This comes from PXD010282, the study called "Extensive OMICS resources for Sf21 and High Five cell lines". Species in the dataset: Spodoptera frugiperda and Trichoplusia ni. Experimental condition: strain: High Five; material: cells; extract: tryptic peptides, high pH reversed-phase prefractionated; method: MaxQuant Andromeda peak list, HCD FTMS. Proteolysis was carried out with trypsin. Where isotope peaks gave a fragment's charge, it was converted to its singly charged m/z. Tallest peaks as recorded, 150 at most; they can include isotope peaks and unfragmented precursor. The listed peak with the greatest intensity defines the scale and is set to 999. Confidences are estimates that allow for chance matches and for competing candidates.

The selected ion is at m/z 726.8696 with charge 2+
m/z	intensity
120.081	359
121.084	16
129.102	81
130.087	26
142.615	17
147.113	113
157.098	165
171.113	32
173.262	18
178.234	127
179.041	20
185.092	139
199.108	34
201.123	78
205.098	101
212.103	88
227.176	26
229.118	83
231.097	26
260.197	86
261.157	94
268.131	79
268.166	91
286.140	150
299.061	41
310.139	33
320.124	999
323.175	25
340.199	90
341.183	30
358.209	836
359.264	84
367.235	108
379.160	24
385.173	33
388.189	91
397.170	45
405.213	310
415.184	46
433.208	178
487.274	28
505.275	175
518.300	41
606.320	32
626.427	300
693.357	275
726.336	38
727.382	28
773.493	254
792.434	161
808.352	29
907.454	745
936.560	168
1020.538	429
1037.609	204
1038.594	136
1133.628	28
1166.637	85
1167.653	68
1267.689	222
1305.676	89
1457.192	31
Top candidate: FGDLIDVSTFPNK (prob. 0.99)
Modifications: none; Calculated monoisotopic mass: 1451.7296 Da; Error: -3.4 ppm; Explained intensity: 65%; Cleavages seen: 12 of 12; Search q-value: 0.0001; Order not shown by the fragments: none
Identified fragments: 120.08: imm F, 121.08: imm F isotope, 129.10: y1-H2O, 130.09: y1-NH3, 147.11: y1, 201.12: internal DL-CO, 205.10: b2, 212.10: internal PN, 227.18: internal LI, 229.12: internal DL, 261.16: y2, 286.14: internal GDL, 320.12: b3, 340.20: y3-H2O, 341.18: y3-NH3, 358.21: y3, 405.21: a4, 433.21: b4, 505.28: y4, 606.32: y5, 693.36: y6, 792.43: y7, 907.45: y8, 1020.54: y9, 1133.63: y10, 1305.68: y12